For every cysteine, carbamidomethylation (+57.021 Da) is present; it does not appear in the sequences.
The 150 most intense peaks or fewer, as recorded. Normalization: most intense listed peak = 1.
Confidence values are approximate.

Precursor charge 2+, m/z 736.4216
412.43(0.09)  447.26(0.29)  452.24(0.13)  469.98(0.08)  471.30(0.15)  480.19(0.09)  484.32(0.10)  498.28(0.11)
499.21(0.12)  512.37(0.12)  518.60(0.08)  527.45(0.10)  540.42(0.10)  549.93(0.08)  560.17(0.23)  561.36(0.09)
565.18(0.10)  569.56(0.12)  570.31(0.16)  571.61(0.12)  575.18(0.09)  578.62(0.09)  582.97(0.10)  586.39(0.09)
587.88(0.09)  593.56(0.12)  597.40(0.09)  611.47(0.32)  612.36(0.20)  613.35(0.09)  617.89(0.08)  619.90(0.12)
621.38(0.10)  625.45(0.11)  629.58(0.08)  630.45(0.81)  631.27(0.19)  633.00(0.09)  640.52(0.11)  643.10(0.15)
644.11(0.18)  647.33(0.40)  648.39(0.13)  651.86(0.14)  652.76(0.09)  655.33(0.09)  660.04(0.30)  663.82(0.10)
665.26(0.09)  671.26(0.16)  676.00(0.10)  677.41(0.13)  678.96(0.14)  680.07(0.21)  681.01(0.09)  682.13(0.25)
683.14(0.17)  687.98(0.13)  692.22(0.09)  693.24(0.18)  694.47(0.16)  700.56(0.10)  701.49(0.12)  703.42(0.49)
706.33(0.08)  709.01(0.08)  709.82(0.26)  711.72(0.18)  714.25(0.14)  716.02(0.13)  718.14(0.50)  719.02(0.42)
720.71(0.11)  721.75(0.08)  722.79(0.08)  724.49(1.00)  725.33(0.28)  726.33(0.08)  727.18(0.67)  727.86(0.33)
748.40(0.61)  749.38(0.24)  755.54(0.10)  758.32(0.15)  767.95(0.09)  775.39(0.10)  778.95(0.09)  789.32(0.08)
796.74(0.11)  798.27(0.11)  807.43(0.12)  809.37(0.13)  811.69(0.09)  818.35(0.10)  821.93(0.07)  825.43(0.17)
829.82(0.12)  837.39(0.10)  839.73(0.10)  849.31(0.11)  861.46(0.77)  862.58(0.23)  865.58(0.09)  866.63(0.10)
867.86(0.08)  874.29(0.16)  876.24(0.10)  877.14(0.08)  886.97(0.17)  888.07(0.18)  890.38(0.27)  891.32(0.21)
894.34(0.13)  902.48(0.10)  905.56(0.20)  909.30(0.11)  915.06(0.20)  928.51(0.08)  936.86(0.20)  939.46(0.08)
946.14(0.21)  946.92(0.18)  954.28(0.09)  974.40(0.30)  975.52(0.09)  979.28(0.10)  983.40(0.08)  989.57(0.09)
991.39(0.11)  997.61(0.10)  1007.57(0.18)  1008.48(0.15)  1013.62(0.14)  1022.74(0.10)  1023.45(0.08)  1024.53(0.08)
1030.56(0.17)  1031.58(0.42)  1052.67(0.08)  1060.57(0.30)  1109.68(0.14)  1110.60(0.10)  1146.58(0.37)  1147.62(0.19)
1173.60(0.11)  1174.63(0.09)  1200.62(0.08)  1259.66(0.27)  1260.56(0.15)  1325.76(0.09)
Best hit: LVLGDIITSINGEK
P(correct): 99%
Calculated mass: 1470.8294 Da | Mass error: -0.5 ppm | Explained intensity: 31% | Source protein: PDZ domain-containing protein (KP509_05G006700, A0A8T2UJ40) | Taxon: Ceratopteris richardii | Order not shown by the fragments: L1-V2, G4-D5, S9-I10, N11-E13
What each peak is:
b7: 724.49
y12++: 630.45
y8: 861.46
p-H2O++: 727.18
y7: 748.40
y6: 647.33
y11: 1146.58
b6: 611.47
y9: 974.40
y4: 447.26
b7 M+1: 725.33
y12: 1259.66
y7 M+1: 749.38
y8 M+1: 862.58
y11 M+1: 1147.62
b10-H2O: 1007.57
b8: 825.43
y12 M+1: 1260.56
y6 M+1: 648.39
b5: 498.28
y9 M+1: 975.52
b13: 1325.76
b7-H2O: 706.33

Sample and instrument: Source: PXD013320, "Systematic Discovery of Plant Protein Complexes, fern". The sample comes from Ceratopteris richardii. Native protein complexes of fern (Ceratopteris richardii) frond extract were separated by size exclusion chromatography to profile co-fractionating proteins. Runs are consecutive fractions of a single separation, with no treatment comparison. Conditions of this sample: run type: fraction series; material: frond extract; extract: native extract, size exclusion chromatography. The proteins had been digested by trypsin. For these measurements the instrument was Orbitrap Fusion. Fragment tolerance: 0.5 m/z.